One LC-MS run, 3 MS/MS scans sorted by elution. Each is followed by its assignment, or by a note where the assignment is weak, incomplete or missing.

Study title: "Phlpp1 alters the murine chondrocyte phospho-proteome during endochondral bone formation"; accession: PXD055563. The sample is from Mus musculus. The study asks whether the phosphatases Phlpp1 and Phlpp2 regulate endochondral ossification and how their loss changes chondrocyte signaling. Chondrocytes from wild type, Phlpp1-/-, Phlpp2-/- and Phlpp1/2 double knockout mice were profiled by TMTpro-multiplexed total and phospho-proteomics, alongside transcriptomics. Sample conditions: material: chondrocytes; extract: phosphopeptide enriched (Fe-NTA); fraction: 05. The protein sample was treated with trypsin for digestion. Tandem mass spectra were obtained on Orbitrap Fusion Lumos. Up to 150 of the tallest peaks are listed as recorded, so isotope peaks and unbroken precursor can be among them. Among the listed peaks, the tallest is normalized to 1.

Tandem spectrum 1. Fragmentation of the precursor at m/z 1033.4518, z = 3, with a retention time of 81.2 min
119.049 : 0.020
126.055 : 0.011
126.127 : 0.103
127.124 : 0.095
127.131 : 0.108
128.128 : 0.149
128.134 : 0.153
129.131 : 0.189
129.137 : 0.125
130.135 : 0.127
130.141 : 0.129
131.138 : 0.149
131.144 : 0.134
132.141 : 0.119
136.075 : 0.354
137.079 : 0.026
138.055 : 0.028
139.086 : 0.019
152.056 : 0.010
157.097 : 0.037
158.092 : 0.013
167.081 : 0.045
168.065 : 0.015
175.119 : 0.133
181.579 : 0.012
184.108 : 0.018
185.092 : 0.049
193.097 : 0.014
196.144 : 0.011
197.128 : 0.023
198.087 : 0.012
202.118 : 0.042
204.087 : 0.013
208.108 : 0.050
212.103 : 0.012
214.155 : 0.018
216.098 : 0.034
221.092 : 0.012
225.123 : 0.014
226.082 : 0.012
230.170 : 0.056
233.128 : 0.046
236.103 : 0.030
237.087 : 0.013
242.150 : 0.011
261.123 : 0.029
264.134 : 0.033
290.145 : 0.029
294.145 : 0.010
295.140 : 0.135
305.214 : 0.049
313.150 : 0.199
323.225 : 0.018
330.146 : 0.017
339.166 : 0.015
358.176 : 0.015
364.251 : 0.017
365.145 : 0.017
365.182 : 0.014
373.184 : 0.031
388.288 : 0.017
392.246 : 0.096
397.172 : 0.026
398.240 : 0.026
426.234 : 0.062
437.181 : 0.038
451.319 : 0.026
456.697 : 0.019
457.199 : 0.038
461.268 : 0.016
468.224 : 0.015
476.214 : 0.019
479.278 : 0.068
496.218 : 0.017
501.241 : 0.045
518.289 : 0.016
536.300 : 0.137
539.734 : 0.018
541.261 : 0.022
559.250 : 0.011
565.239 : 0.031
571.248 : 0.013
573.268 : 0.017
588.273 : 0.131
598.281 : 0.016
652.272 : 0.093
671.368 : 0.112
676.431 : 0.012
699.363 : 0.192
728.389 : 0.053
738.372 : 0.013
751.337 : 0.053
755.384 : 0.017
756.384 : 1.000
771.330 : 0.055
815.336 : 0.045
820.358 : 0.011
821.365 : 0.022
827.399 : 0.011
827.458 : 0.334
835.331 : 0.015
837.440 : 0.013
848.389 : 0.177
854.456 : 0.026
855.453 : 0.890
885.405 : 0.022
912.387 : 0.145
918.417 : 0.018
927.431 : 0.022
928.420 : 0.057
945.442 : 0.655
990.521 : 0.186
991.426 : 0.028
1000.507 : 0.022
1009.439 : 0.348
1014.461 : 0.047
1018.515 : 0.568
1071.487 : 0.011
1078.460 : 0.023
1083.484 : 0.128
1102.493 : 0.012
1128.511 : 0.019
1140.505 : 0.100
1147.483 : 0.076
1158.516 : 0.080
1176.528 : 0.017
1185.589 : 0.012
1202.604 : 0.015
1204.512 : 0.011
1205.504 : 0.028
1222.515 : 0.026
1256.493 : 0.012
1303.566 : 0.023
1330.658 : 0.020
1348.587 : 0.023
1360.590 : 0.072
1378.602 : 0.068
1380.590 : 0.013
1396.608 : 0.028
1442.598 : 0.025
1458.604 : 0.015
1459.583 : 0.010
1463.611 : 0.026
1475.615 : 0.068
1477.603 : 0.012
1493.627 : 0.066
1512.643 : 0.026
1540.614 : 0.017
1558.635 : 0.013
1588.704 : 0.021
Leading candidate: (+304.21)-SSGYGVYPSQLNGYGSS(+79.97)PPYSQM(+15.99)DR selected as M+1 [65%]; or (+304.21)-SSGYGVYPSQLN(+0.98)GY(+79.97)GSSPPYSQM(+15.99)DR [20%]
Peak labels for the leading candidate:
| m/z | ion |
|---|---|
| 126.127 | reporter ion |
| 127.124 | reporter ion |
| 127.131 | reporter ion |
| 128.128 | reporter ion |
| 128.134 | reporter ion |
| 129.131 | reporter ion |
| 129.137 | reporter ion |
| 130.135 | reporter ion |
| 130.141 | reporter ion |
| 131.138 | reporter ion |
| 131.144 | reporter ion |
| 132.141 | reporter ion |
| 136.075 | immonium Y |
| 137.079 | immonium Y 13C |
| 157.097 | int. GV |
| 158.092 | y1-NH3 |
| 167.081 | int. PS-H2O |
| 175.119 | y1 |
| 185.092 | int. PS |
| 193.097 | int. GY-CO |
| 198.087 | int. SQ-H2O |
| 214.155 | int. QL-CO |
| 216.098 | int. SQ |
| 221.092 | int. GY |
| 233.128 | int. YP-CO |
| 242.150 | int. QL |
| 261.123 | int. YP |
| 290.145 | y2 |
| 295.140 | int. PSQ-H2O |
| 305.214 | tag ion |
| 313.150 | int. PSQ |
| 358.176 | int. PPY |
| 364.251 | a1 |
| 365.145 | int. SGYG |
| 373.184 | y3-CH4SO |
| 392.246 | b1 |
| 426.234 | int. PSQL |
| 437.181 | y3 |
| 456.697 | y7^2 |
| 457.199 | y7^2 13C |
| 461.268 | b2-H2O |
| 476.214 | int. YPSQ |
| 479.278 | b2 |
| 496.218 | y8-H2O^2 |
| 501.241 | y4-CH4SO |
| 518.289 | b3-H2O |
| 536.300 | b3 |
| 539.734 | y9-H3PO4^2 |
| 565.239 | y4 |
| 573.268 | int. PPYSQ |
| 588.273 | y5-CH4SO |
| 652.272 | y5 |
| 671.368 | a4 |
| 699.363 | b4 |
| 728.389 | a5 |
| 738.372 | b5-H2O |
| 751.337 | y6-CH4SO |
| 756.384 | b5 |
| 815.336 | y6 |
| 827.458 | a6 |
| 837.440 | b6-H2O |
| 848.389 | y7-CH4SO |
| 855.453 | b6 |
| 912.387 | y7 |
| 945.442 | y8-CH4SO |
| 990.521 | a7 |
| 991.426 | y8-H2O |
| 1000.507 | b7-H2O |
| 1009.439 | y8 |
| 1018.515 | b7 |
| 1078.460 | y9-H3PO4 |
| 1202.604 | b9 |
| 1222.515 | y11-H3PO4 |
| 1256.493 | y11-CH4SO |
| 1330.658 | b10 |
| 1442.598 | y13-H3PO4 |

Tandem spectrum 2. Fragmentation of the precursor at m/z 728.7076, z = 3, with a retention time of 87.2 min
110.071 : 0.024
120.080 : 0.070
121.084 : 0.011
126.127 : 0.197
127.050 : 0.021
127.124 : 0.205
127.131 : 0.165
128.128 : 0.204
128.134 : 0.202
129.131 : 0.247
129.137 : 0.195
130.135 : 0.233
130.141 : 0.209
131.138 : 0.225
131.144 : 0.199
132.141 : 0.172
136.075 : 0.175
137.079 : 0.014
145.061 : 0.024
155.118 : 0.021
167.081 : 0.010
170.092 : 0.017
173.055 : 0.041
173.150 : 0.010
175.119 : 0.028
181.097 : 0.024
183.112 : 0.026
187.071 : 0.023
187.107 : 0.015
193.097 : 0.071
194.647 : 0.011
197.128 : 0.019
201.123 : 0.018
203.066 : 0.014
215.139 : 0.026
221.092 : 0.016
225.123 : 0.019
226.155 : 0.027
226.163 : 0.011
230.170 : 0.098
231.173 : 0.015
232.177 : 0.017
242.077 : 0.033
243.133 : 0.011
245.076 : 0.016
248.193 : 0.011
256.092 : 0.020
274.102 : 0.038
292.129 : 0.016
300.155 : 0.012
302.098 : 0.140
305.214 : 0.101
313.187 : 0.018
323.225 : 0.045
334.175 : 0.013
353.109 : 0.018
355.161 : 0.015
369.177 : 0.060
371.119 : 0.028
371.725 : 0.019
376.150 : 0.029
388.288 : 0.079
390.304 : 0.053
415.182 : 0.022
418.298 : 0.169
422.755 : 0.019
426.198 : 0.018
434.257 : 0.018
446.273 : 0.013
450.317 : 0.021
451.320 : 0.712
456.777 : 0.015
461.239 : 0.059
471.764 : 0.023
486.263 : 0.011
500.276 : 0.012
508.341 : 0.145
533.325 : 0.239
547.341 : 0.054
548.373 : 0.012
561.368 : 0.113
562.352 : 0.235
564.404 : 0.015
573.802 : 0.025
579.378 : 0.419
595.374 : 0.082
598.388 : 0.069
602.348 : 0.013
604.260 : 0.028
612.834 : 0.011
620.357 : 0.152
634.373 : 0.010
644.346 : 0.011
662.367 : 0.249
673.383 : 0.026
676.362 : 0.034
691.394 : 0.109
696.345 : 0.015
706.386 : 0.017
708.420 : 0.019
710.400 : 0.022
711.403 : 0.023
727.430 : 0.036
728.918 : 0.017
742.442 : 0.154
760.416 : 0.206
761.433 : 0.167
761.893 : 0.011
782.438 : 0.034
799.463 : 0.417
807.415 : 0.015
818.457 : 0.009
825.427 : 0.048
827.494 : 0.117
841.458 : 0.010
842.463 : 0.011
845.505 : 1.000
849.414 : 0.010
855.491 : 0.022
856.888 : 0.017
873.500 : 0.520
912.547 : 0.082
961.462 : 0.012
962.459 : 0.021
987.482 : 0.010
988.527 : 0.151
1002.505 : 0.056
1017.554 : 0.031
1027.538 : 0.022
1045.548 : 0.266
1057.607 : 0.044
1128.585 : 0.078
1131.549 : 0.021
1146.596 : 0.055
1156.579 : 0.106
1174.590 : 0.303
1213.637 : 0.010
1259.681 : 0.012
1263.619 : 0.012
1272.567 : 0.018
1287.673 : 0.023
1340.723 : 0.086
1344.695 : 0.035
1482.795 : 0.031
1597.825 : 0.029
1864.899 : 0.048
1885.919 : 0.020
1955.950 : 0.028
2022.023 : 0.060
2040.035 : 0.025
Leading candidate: (+304.21)-IDSAS(+79.97)LN(+0.98)GELGYQK(+304.21) [90%]
Peak labels:
| m/z | ion |
|---|---|
| 126.127 | reporter ion |
| 127.124 | reporter ion |
| 127.131 | reporter ion |
| 128.128 | reporter ion |
| 128.134 | reporter ion |
| 129.131 | reporter ion |
| 129.137 | reporter ion |
| 130.135 | reporter ion |
| 130.141 | reporter ion |
| 131.138 | reporter ion |
| 131.144 | reporter ion |
| 132.141 | reporter ion |
| 136.075 | immonium Y |
| 137.079 | immonium Y 13C |
| 145.061 | int. N(+0.98)G-CO |
| 173.055 | int. N(+0.98)G |
| 187.071 | int. GE |
| 193.097 | int. GY-CO |
| 203.066 | int. DS |
| 215.139 | int. EL-CO |
| 221.092 | int. GY |
| 225.123 | int. EL-H2O |
| 226.163 | y1^2 |
| 243.133 | int. EL |
| 256.092 | int. DSA-H2O |
| 274.102 | int. DSA |
| 292.129 | int. YQ |
| 300.155 | int. GEL |
| 302.098 | int. N(+0.98)GE |
| 305.214 | tag ion |
| 334.175 | int. LGY |
| 371.725 | y3^2 |
| 390.304 | a1 |
| 415.182 | int. LN(+0.98)GE |
| 418.298 | b1 |
| 451.320 | y1 |
| 456.777 | y5^2 |
| 533.325 | b2 |
| 561.368 | y2-H2O |
| 562.352 | y2-NH3 |
| 579.378 | y2 |
| 602.348 | b3-H2O |
| 620.357 | b3 |
| 673.383 | b4-H2O |
| 691.394 | b4 |
| 742.442 | y3 |
| 760.416 | b5-H3PO4 |
| 782.438 | y4-NH3 |
| 799.463 | y4 |
| 873.500 | b6-H3PO4 |
| 912.547 | y5 |
| 988.527 | b7-H3PO4 |
| 1045.548 | b8-H3PO4 |
| 1174.590 | b9-H3PO4 |
| 1213.637 | y8 |
| 1272.567 | b9 |
| 1287.673 | b10-H3PO4 |
| 1344.695 | b11-H3PO4 |

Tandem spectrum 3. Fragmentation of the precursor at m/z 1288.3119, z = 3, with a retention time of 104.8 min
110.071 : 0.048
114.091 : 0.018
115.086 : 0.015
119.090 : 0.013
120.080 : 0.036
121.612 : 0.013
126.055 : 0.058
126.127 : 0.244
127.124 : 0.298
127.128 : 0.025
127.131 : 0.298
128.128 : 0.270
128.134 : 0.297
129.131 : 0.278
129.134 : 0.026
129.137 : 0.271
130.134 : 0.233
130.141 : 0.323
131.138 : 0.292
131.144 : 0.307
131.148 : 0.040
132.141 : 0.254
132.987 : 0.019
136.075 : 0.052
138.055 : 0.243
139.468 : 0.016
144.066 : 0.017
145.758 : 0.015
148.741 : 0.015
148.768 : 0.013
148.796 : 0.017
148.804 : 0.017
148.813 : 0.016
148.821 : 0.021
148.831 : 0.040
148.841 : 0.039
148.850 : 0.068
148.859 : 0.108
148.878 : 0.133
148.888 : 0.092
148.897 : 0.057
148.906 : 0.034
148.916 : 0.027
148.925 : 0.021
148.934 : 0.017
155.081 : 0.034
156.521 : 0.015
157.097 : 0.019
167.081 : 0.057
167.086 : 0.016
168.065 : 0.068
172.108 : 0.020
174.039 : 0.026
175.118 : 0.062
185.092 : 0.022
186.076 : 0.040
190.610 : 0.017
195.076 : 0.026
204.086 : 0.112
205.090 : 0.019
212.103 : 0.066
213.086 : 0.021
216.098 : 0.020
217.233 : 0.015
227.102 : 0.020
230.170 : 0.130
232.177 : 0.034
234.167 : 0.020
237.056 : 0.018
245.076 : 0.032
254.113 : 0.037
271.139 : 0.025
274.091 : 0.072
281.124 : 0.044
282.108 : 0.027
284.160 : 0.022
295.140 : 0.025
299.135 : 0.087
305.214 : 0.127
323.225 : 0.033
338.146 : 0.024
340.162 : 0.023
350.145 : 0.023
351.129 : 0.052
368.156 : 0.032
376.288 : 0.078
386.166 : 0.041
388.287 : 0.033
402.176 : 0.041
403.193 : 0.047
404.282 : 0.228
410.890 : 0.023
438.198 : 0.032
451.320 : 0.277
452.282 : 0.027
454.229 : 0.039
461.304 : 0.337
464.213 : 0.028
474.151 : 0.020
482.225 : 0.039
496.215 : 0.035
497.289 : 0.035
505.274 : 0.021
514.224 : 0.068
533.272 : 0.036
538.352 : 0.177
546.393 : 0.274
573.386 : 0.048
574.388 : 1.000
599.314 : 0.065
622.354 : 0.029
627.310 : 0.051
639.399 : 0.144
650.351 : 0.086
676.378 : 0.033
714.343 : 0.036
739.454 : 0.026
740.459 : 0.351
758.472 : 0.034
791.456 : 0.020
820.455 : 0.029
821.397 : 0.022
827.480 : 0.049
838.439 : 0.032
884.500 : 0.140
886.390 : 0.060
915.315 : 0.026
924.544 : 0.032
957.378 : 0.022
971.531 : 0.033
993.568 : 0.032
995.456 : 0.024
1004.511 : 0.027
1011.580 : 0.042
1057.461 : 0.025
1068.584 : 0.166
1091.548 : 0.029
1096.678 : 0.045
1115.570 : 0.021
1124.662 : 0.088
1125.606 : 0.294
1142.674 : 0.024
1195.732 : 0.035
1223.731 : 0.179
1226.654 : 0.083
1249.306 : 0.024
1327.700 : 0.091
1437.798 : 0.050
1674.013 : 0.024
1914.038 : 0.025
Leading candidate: (+304.21)-VGLPS(+79.97)PSSLVPGGSSQLSGNGNSATTGPSGSTTSK(+304.21) selected as M+1 [70%]; or (+304.21)-VGLPSPSSLVPGGS(+79.97)SQLSGN(+0.98)GNSATTGPSGSTTSK(+304.21) [10%]; or (+304.21)-VGLPSPS(+79.97)SLVPGGSSQLSGNGNSATTGPSGSTTSK(+304.21) selected as M+1 [5%]
Peak labels for the leading candidate:
| m/z | ion |
|---|---|
| 126.127 | reporter ion |
| 127.124 | reporter ion |
| 127.128 | reporter ion |
| 127.131 | reporter ion |
| 128.128 | reporter ion |
| 128.134 | reporter ion |
| 129.131 | reporter ion |
| 129.134 | reporter ion |
| 129.137 | reporter ion |
| 130.134 | reporter ion |
| 130.141 | reporter ion |
| 131.138 | reporter ion |
| 131.144 | reporter ion |
| 131.148 | reporter ion |
| 132.141 | reporter ion |
| 155.081 | int. PG |
| 157.097 | int. PS-CO |
| 167.081 | int. PS-H2O |
| 185.092 | int. PS |
| 212.103 | int. PGG |
| 216.098 | int. SQ |
| 299.135 | int. PGGS |
| 305.214 | tag ion |
| 376.288 | a1 |
| 386.166 | int. PGGSS |
| 404.282 | b1 |
| 451.320 | y1 |
| 461.304 | b2 |
| 514.224 | int. PGGSSQ |
| 538.352 | y2 |
| 546.393 | a3 |
| 574.388 | b3 |
| 639.399 | y3 |
| 827.480 | y5 |
| 838.439 | b5 |
| 884.500 | y6 |
| 924.544 | b7-H3PO4 |
| 971.531 | y7 |
| 1004.511 | b7-H2O |
| 1011.580 | b8-H3PO4 |
| 1068.584 | y8 |
| 1091.548 | b8-H2O |
| 1124.662 | b9-H3PO4 |
| 1125.606 | y9 |
| 1223.731 | b10-H3PO4 |
| 1226.654 | y10 |
| 1327.700 | y11 |